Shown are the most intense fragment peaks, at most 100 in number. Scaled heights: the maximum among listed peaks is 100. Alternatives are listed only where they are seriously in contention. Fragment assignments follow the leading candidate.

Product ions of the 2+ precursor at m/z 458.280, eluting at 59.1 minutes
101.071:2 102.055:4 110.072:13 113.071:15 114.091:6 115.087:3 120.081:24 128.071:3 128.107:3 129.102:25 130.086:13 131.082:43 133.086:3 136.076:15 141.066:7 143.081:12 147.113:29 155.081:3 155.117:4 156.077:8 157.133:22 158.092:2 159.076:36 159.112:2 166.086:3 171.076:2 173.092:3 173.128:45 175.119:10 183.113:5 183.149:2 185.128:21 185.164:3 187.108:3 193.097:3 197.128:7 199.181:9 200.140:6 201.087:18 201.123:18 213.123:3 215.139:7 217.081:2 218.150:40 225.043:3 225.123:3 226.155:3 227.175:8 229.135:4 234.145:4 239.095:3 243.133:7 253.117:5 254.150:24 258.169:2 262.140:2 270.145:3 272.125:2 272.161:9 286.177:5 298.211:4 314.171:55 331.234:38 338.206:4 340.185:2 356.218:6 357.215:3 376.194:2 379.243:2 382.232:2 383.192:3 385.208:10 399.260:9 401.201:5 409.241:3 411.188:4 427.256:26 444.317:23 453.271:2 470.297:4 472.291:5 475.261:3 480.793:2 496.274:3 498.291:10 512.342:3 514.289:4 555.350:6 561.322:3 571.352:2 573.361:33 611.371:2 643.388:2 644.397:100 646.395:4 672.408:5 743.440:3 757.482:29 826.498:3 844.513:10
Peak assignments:
y6	644.397
internal LAE	314.171
a2	131.082
y2	218.150
y3	331.234
b2	159.076
y5	573.361
y7	757.482
y1	147.113
internal LAEI	427.256
y1-H2O	129.102
b3-H2O	254.150
y4	444.317
internal LA-CO	157.133
internal LA	185.128
internal AE	201.087
y2-NH3	201.123
y1-NH3	130.086
y8	844.513
b3	272.161
internal IL-CO	199.181
internal IL	227.175
internal EI	243.133
b2-H2O	141.066
internal EI-CO	215.139
y2-H2O	200.140
y5-H2O	555.350
internal EIL	356.218
internal SLAE	401.201
internal EIL-H2O	338.206
internal ILA	298.211
imm. E	102.055
y8-H2O	826.498
internal AE-CO	173.092
internal EI-H2O	225.123
y7++	379.243
Putative peptide: ASLAEILAK
Confidence: high
Formula: C41H74N10O13
Share of listed intensity explained: 67%
Protein's organism: Drosophila melanogaster
Measured neutral mass: 914.545 Da
Termini: one end was not made by the enzyme
Stretches of unproven order: none

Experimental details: The specimen is from Drosophila melanogaster. Proteolytic enzyme: trypsin. Mass spectrometer Q Exactive, fragmentation HCD.